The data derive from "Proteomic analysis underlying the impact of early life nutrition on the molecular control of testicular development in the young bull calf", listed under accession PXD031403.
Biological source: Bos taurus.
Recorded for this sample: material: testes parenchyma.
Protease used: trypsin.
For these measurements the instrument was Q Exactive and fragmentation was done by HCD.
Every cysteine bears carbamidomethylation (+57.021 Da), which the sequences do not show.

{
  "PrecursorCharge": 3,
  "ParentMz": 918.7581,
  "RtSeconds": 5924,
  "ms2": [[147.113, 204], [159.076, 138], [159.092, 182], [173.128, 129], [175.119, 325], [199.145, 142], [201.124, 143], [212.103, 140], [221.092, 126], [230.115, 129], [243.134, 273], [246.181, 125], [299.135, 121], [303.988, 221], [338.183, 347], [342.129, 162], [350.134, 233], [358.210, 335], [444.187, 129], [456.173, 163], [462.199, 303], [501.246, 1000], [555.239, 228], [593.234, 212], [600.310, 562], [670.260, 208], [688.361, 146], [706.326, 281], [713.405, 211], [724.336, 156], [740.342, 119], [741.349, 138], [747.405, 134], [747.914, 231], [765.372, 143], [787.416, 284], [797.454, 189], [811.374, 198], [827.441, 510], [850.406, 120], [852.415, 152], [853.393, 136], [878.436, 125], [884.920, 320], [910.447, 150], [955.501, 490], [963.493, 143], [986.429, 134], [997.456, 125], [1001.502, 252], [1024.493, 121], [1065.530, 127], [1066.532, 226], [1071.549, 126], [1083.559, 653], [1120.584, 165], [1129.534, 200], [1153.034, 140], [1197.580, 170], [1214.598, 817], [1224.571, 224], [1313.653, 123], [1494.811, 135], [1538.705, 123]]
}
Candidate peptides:
#1 SAASYMLFDPEDNVMQQNLVYYR, probability 99%
Chemical formula: C122H180N30O39S2
Cleavages seen: 13 of 22
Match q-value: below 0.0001
Organism: Bos taurus
Stretches of unproven order: S1-A2, S4-L7, F8-D9, P10-V14
Explained peaks:
159.076 → b2
175.119 → y1
212.103 → b3-18
230.115 → b3
299.135 → b4-18
338.183 → y2
342.129 → int(DPE)
456.173 → int(PEDN)
462.199 → b5-18
501.246 → y3
555.239 → int(PEDNV)
593.234 → b6-18
600.310 → y4
706.326 → b7-18
713.405 → y5
724.336 → b7
827.441 → y6
853.393 → b8-18
884.920 → y14^2+
955.501 → y7
986.429 → b9
1066.532 → y8-17
1083.559 → y8
1197.580 → y9-17
1214.598 → y9